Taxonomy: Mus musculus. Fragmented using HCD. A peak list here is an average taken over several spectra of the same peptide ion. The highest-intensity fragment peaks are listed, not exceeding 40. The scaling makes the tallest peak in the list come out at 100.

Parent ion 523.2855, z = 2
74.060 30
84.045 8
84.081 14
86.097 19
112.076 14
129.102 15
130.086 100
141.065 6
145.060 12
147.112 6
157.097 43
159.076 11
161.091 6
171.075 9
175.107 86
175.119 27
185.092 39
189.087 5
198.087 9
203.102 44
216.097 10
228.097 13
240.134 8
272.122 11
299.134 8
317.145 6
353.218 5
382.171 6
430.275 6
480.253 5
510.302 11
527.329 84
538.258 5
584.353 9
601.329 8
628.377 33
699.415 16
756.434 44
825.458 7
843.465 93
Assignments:
  175.12 y1 +R
  430.28 y4 +AAI
  527.33 y5 +P
  628.38 y6 +T
  699.42 y7 +A
  756.43 y8 +G
  843.47 y9 +S
  203.10 b2 +TT
  510.30 y5-NH3
  825.46 y9-H2O
  185.09 b2-H2O
  272.12 b3-H2O
  74.06 a1
  175.11 a2
  145.06 internal SG
  161.09 internal TS-CO
  171.08 internal TS-H2O
  189.09 internal TS
  198.09 internal SGA-H2O
  216.10 internal SGA
  240.13 internal PAA
  317.15 internal TSGA
  353.22 internal PAAI
  86.10 L/I immonium
Rank 1: TTSGATPAAIR 99%
Mods: none
Chemical formula: C43H76N14O16
Calculated monoisotopic mass: 1044.5564 Da
Order not fixed by the main ion series: A8-I10